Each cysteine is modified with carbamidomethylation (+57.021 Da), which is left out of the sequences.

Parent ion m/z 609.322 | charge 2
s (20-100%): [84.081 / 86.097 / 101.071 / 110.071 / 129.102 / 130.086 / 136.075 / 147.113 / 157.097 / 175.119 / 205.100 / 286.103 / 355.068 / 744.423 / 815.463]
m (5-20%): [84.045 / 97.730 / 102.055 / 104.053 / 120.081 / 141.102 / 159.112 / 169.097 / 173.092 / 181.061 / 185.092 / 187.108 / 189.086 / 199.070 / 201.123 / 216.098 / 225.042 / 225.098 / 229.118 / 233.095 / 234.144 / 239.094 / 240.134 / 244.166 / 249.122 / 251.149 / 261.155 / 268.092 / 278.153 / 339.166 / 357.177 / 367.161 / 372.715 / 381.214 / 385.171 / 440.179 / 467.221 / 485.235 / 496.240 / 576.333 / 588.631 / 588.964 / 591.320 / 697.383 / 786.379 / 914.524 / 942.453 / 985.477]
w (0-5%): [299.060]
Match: ESSVAPASQTIK [probable]
Share of listed intensity explained: 47%
Protein: Suppressor of IKBKE 1 (Sike1, Q9CPR7)
Taxon: Mus musculus
Peak annotations:
m/z 84.045: imm. E-H2O
m/z 84.081: imm. K-NH3
m/z 86.097: imm. L/I
m/z 101.071: imm. Q
m/z 102.055: a1
m/z 129.102: y1-H2O
m/z 130.086: y1-NH3
m/z 147.113: y1
m/z 189.086: a2
m/z 199.070: b2-H2O
m/z 240.134: internal APA
m/z 286.103: b3-H2O
m/z 372.715: y7^2
m/z 385.171: b4-H2O
m/z 485.235: internal PASQT
m/z 576.333: y5
m/z 744.423: y7
m/z 815.463: y8
m/z 914.524: y9

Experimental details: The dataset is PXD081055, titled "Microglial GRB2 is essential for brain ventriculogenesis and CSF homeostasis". Source species: Mus musculus. Sample details: material: whole brain; genotype: wild type (Grb2 fl/fl control). Digestion of the proteins employed trypsin. Measured on Q Exactive Plus (HCD).